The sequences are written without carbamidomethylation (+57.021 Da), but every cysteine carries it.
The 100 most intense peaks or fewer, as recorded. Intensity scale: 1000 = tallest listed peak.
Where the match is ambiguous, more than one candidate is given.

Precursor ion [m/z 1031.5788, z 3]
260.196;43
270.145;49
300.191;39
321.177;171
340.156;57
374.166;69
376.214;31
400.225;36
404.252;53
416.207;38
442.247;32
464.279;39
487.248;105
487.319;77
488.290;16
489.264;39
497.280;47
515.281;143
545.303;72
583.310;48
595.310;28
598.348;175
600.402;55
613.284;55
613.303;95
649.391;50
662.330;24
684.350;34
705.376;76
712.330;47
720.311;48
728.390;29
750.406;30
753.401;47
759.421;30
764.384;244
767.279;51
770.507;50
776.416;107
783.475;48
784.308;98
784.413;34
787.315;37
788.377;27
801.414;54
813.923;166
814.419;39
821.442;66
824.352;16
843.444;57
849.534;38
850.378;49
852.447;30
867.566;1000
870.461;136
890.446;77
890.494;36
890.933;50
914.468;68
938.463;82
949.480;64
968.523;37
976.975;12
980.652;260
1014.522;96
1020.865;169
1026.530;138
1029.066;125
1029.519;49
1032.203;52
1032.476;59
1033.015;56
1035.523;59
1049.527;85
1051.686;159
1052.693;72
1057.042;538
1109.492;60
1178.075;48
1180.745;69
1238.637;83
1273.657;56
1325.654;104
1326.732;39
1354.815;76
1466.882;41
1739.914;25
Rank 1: TIGNIVTGDDIQTQAVISSQALPGLLNLLK
Assignment confidence: 90%
Mods: none
Calculated mass: 3091.7129 Da
Precursor mass error: +0.5 ppm
Share of listed intensity explained: 29%
Neutral mass: 3091.715 Da
Order not shown by the fragments: T1-V6, T7-A15, S18-Q20, G24-L25, N27-L28, L29-K30
Labelled peaks:
260.196 → y2
487.319 → y4
600.402 → y5
770.507 → y7
867.566 → y8
980.652 → y9
1051.686 → y10
1466.882 → y14
783.475 → y15^2
598.348 → b6
1739.914 → b17
300.191 → int VIS
374.166 → int SSQA
1052.693 → y10 isotope

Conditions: Organism of origin: Arabidopsis thaliana. The sample: extract: IgG bead affinity purification, in-gel tryptic digest. The protease here was trypsin. The instrument in this experiment was maXis.